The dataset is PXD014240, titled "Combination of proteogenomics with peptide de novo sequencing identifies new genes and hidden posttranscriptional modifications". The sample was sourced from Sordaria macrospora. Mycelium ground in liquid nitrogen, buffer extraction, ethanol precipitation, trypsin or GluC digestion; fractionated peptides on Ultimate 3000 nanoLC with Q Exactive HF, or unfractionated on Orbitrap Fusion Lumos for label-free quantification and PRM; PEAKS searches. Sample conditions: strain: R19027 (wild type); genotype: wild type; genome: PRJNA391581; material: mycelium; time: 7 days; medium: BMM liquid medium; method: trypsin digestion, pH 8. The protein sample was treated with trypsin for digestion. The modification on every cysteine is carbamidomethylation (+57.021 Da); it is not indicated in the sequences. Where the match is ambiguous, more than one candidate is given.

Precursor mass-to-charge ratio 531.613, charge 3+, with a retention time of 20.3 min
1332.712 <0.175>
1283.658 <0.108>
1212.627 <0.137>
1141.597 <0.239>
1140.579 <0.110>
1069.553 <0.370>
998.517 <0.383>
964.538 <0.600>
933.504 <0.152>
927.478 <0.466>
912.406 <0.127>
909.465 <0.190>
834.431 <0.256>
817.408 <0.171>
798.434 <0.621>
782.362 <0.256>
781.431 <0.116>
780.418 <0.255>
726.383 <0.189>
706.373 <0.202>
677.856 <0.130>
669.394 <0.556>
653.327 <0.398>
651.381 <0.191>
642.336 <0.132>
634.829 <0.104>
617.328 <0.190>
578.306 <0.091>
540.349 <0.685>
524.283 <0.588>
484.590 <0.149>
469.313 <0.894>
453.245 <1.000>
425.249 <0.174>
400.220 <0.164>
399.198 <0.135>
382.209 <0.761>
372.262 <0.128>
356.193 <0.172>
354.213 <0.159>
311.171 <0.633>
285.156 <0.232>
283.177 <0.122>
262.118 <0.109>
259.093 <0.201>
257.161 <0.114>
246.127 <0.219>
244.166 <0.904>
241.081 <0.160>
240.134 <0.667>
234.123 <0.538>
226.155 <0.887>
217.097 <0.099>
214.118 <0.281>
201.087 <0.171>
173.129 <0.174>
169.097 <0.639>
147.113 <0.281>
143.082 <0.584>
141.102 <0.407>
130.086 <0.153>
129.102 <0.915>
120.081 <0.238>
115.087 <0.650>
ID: AAPAAAAAAEEEAPKPK, probability 99%
Backbone bonds with an ion: 15 of 16
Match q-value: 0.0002
From protein: Uncharacterized protein (SMACR_02671, A0A8S9A356)
Species: Sordaria macrospora
Peptide ends: one end was not made by the enzyme
Peak annotations:
  453.245 b6
  129.102 y1-H2O
  244.166 y2
  469.313 y4
  226.155 y2-H2O
  382.209 b5
  540.349 y5
  240.134 b3
  115.087 a2
  169.097 internal AP
  311.171 b4
  798.434 y7
  524.283 b7
  143.082 b2
  669.394 y6
  927.478 y8
  141.102 internal AP-CO
  998.517 y9
  1069.553 y10
  147.113 y1
  214.118 internal AAA
  780.418 y7-H2O
  285.156 internal AAAA
  259.093 internal EE
  651.381 y6-H2O
  909.465 y8-H2O
  425.249 a6
  201.087 internal AE
  241.081 internal EE-H2O
  354.213 a5
  130.086 y1-NH3
  372.262 y3
  283.177 a4